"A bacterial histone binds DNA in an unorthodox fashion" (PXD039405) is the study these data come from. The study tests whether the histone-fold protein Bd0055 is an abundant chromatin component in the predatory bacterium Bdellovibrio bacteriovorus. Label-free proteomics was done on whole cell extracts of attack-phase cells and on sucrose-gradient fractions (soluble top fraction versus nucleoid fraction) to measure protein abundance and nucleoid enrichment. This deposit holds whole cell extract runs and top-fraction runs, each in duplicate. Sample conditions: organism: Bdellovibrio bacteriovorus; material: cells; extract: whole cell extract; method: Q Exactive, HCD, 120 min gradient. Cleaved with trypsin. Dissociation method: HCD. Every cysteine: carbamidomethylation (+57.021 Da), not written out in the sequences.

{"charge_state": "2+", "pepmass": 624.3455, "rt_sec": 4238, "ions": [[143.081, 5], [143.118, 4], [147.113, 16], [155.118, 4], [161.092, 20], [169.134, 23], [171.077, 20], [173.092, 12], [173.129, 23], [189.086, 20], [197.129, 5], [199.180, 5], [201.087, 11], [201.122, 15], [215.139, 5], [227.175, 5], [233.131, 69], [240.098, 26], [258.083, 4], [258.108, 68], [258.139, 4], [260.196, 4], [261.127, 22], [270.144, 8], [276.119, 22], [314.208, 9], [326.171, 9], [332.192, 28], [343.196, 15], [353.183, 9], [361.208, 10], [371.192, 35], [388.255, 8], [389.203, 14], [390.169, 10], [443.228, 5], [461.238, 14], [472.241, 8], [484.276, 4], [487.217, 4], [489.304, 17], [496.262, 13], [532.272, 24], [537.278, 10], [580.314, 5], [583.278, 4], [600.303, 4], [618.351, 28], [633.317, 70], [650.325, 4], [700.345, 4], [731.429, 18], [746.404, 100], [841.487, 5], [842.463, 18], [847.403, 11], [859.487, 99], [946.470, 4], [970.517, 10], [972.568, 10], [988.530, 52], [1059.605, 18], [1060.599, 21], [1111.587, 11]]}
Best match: TSSIIITAEGQK
Match confidence: 65%
Also possible: TSSILITAEGQK (30%)
I/L variants: identical fragment masses.
Annotation (top candidate):
147.113  y1 +K
332.192  y3 +GQ
461.238  y4 +E
532.272  y5 +A
633.317  y6 +T
746.404  y7 +I
859.487  y8 +I
972.568  y9 +I
1059.605  y10 +S
189.086  b2 +TS
276.119  b3 +S
389.203  b4 +I
443.228  y4-H2O
842.463  y8-NH3
171.077  b2-H2O
258.108  b3-H2O
371.192  b4-H2O
484.276  b5-H2O
161.092  a2
361.208  a4
173.092  TA internal
173.129  SI-CO internal
197.129  IT-H2O internal
199.180  II-CO internal
201.087  AE internal
201.122  SI internal
215.139  IT internal
227.175  II internal
314.208  SII internal
1060.599  y10 isotope